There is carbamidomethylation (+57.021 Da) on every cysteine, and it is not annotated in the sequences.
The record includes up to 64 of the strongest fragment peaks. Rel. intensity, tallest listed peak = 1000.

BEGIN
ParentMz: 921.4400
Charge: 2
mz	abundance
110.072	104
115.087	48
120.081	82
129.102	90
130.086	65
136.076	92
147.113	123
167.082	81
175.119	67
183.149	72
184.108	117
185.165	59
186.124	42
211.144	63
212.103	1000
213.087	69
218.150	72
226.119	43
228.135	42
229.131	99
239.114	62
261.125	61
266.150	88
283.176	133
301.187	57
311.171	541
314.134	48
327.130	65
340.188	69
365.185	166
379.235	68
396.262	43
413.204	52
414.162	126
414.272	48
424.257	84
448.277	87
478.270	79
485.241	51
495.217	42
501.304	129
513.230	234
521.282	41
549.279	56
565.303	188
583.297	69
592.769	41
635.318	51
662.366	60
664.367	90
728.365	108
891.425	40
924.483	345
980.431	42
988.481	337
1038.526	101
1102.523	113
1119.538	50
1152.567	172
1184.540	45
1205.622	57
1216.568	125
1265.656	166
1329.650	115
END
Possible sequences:
  SDPNVLNNPYYSLM[Oxidation]AK	firm, 99%
Modifications: oxidation on M14; Formula: C81H124N20O27S; Mass error: -0.6 ppm; Measured neutral mass: 1840.865 Da
Fragment ions: 129.102 y1-H2O, 130.086 y1-NH3, 136.076 immonium Y, 147.113 y1, 218.150 y2, 301.187 y3-CH4SO, 311.171 int(PNV), 327.130 int(DPN), 365.185 y3, 414.162 b4, 414.272 y4-CH4SO, 424.257 int(PNVL), 478.270 y4, 495.217 b5-H2O, 501.304 y5-CH4SO, 513.230 b5, 565.303 y5, 664.367 y6-CH4SO, 728.365 y6, 891.425 y7, 924.483 y8-CH4SO, 988.481 y8, 1038.526 y9-CH4SO, 1102.523 y9, 1152.567 y10-CH4SO, 1216.568 y10, 1265.656 y11-CH4SO, 1329.650 y11

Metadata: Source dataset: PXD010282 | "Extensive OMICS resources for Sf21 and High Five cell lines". Species in the dataset: Spodoptera frugiperda and Trichoplusia ni. Recorded for this sample: strain: Sf21; material: cells; extract: tryptic peptides, high pH reversed-phase prefractionated; method: MaxQuant Andromeda peak list, HCD FTMS. Digestion was done with trypsin. Processing: isotope clusters collapsed and converted to charge 1; other peaks left as measured.